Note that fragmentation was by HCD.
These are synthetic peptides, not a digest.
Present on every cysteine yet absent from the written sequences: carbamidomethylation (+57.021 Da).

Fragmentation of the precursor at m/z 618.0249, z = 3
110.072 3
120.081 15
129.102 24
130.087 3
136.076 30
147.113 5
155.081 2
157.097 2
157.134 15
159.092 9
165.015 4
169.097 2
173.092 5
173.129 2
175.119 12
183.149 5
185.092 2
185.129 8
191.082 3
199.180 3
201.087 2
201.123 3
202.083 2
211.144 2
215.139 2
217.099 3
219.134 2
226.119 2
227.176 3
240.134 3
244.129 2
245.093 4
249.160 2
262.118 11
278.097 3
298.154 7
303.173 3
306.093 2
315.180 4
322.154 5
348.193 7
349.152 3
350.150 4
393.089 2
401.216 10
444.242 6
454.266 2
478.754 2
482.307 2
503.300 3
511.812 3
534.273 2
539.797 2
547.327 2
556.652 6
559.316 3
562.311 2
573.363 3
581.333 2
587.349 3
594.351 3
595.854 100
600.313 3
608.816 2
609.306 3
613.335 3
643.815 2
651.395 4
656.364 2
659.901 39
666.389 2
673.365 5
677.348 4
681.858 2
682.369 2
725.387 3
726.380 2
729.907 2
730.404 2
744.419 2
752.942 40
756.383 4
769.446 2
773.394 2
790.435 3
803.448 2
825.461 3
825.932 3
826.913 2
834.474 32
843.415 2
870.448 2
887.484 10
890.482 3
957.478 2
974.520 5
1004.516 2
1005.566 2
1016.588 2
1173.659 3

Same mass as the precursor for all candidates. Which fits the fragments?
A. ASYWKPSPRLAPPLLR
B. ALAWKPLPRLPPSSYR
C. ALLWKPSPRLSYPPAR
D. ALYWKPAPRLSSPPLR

Answer: D, ALYWKPAPRLSSPPLR. The number of matched b and y ions is 2 for A, 4 for B, 4 for C and 11 for D.

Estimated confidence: near certain
Annotation:
y1: 175.119
y4: 482.307
y9^2: 511.812
y10^2: 547.327
y11^2: 595.854
y12^2: 659.901
y13^2: 752.942
y14^2: 834.474
y14^3: 556.652
b2: 185.129
b3: 348.193
b4: 534.273
y9-NH3^2: 503.300
y12-NH3^2: 651.395
y14-H2O^2: 825.461
a2: 157.134
int(SP-CO): 157.097
int(PA): 169.097
int(LS-CO): 173.129
int(PL-CO): 183.149
int(SP): 185.092
int(LS): 201.123
int(PL): 211.144
int(WK): 315.180
int(YW-CO): 322.154
int(YW): 350.150
immonium Y: 136.076
immonium W: 159.092